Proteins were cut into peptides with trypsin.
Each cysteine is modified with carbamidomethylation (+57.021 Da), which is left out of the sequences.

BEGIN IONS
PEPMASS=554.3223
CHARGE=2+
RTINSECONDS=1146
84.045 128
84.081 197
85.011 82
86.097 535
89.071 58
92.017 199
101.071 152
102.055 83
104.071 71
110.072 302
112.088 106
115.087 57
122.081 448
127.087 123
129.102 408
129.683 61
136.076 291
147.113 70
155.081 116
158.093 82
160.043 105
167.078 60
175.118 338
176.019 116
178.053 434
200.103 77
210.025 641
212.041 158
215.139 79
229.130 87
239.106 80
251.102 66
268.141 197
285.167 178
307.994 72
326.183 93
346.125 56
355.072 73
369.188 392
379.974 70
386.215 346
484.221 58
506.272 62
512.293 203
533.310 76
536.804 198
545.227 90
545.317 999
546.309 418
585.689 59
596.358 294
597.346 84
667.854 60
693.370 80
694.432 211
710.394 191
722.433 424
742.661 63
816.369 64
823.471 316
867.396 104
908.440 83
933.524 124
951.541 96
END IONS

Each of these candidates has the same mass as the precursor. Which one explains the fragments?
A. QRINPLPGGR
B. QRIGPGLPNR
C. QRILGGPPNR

A.

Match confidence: confident, 99%
Fragment annotation: 175.118: y1 | 386.215: y4 | 596.358: y6 | 710.394: y7 | 823.471: y8 | 285.167: b2 | 512.293: b4 | 722.433: b6 | 933.524: b9 | 158.093: y1-NH3 | 369.188: y4-NH3 | 693.370: y7-NH3 | 268.141: b2-NH3 | 101.071: a1 | 694.432: a6 | 545.317: parent-H2O 2+ | 127.087: int PG-CO | 155.081: int PG | 84.045: imm(Q-NH3) | 86.097: imm(L/I) | 112.088: imm(R-NH3)